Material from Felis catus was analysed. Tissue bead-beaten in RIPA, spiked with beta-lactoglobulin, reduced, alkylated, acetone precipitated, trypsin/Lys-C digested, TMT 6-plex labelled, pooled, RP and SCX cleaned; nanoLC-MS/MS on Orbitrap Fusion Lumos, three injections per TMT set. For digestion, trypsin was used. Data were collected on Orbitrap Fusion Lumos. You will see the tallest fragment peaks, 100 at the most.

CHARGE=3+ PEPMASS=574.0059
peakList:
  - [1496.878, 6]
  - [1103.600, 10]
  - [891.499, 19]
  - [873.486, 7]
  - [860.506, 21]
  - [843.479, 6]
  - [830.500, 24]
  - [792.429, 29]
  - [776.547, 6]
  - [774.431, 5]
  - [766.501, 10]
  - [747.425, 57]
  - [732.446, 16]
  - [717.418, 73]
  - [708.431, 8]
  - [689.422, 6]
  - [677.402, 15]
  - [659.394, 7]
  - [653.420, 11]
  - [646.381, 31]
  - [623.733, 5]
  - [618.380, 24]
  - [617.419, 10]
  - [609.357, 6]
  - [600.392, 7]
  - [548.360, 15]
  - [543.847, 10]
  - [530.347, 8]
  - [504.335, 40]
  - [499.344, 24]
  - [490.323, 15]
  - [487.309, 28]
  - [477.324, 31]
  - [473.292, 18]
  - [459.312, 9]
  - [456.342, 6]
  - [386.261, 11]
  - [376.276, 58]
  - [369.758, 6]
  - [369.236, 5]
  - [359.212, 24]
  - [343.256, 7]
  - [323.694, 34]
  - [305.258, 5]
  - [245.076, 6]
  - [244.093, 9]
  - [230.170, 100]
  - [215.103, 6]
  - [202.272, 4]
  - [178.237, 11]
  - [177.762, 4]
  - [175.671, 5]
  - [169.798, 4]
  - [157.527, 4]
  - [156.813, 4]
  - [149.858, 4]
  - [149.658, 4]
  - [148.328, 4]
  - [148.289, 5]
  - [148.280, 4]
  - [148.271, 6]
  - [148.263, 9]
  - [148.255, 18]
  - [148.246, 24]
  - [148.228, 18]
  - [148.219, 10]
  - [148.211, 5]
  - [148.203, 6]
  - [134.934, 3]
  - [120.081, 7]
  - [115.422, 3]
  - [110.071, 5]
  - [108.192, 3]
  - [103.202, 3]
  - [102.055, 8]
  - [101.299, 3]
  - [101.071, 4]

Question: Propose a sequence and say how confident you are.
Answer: (tmt)-LFQELQDLQK(tmt) [0.99]

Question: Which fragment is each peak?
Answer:
- cleaved tag, 230.170
- y1, 376.276
- b4, 747.425
- y2, 504.335
- y2-NH3, 487.309
- b3, 618.380
- b5, 860.506
- y4, 732.446
- b2, 490.323
- y3, 617.419
- b7, 1103.600
- E immonium, 102.055
- F immonium, 120.081
- b1, 343.256
- y3-NH3, 600.392
- b5-NH3, 843.479
- Q immonium, 101.071
Probable second peptide in the scan: (tmt)-VGLM(ox)AIVDEATK(tmt), charge 3, m/z 574.34; its peaks: b2 386.261, y2 477.324, b3 499.344, y3 548.360, b4 646.381, y4 677.402, b5 717.418, y5 792.429, b6 830.500, y6 891.499